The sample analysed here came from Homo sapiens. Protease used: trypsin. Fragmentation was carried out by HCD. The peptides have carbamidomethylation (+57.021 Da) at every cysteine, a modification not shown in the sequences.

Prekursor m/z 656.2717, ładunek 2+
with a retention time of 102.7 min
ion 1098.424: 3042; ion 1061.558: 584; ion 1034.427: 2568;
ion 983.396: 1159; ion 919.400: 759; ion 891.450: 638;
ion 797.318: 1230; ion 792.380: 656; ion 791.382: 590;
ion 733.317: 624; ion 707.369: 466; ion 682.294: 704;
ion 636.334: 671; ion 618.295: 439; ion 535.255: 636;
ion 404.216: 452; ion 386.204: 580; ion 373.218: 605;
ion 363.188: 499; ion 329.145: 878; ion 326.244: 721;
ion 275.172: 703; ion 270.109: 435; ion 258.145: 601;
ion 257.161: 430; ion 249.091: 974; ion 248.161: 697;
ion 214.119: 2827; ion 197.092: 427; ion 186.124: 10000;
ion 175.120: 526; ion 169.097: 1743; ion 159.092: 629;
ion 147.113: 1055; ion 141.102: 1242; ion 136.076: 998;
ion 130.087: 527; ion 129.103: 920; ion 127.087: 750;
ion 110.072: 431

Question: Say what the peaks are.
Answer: y1 +K = 147.113, y2 +Q = 275.172, y3 +E = 404.216, y4 +M = 535.255, y5 +M[Oxidation] = 682.294, y6 +D = 797.318, y7 +W = 983.396, y8 +D = 1098.424, b2 +NV = 214.119, b3 +D = 329.145, y1-H2O = 129.103, y1-NH3 = 130.087, y2-H2O = 257.161, y2-NH3 = 258.145, y3-H2O = 386.204, y5-CH4SO = 618.295, y6-CH4SO = 733.317, y7-CH4SO = 919.400, y8-CH4SO = 1034.427, b2-NH3 = 197.092, a2 = 186.124, imm(W) = 159.092

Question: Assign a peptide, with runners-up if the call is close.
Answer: NVDWDM[Oxidation]MEQK
Conf.: highly likely
Competing matches: NVDWDMM[Oxidation]EQK (less likely)
The site of the modification is ambiguous.

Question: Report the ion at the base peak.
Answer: The ion at m/z 186.124 is a2, corresponding to the first 2 residues (NV), charge 1+, minus CO.